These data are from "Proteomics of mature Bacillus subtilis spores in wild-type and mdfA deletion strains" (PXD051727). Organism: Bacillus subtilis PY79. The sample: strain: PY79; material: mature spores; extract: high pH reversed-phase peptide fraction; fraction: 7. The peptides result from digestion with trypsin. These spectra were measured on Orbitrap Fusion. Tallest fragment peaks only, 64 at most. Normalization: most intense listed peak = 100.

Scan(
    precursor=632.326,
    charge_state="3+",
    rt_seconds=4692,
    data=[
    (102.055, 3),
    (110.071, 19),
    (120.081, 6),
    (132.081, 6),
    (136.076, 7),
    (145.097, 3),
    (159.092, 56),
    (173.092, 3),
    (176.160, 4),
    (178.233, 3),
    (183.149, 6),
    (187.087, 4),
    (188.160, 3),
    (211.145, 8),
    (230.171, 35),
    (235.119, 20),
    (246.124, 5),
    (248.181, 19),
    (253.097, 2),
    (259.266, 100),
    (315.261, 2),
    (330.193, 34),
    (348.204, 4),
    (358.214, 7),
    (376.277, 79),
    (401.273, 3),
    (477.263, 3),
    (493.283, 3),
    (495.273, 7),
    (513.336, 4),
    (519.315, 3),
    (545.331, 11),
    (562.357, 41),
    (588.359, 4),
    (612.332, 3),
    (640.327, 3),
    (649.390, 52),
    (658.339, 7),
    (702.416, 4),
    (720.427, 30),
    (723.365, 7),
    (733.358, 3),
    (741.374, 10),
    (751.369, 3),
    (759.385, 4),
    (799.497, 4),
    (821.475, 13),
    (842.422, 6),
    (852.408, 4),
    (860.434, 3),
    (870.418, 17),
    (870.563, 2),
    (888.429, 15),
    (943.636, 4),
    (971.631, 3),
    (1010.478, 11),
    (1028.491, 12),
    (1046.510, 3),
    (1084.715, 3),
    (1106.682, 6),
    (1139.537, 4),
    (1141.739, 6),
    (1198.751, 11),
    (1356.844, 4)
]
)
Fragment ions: 102.055 (imm(E)); 110.071 (imm(H)); 120.081 (imm(F)); 136.076 (imm(Y)); 145.097 (int. TA-CO); 159.092 (imm(W)); 173.092 (int. TA); 183.149 (int. PL-CO); 211.145 (int. PL); 230.171 (tag ion); 235.119 (b2); 330.193 (b3-H2O); 348.204 (b3); 358.214 (int. PLF); 376.277 (y1); 477.263 (b4-H2O); 495.273 (b4); 545.331 (y2-NH3); 562.357 (y2); 640.327 (b5-H2O); 649.390 (y3); 658.339 (b5); 702.416 (y4-H2O); 720.427 (y4); 741.374 (b6-H2O); 751.369 (int. PLFYTE); 759.385 (b6); 821.475 (y5); 860.434 (a7); 870.418 (b7-H2O); 888.429 (b7)
Best match: HPLFYTEWTASWK[TMT6plex]
How sure: 99%
PTMs: a TMT 6/10/11-plex tag on K13 | Monoisotopic mass: 1893.9617 Da | Cleavages seen: 11 of 12 | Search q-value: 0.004 | Protein match: Uncharacterized FAD-linked oxidoreductase YvdP (yvdP, O06997) | Species: Bacillus subtilis | Measured neutral mass: 1893.956 Da | Order not shown by the fragments: H1-P2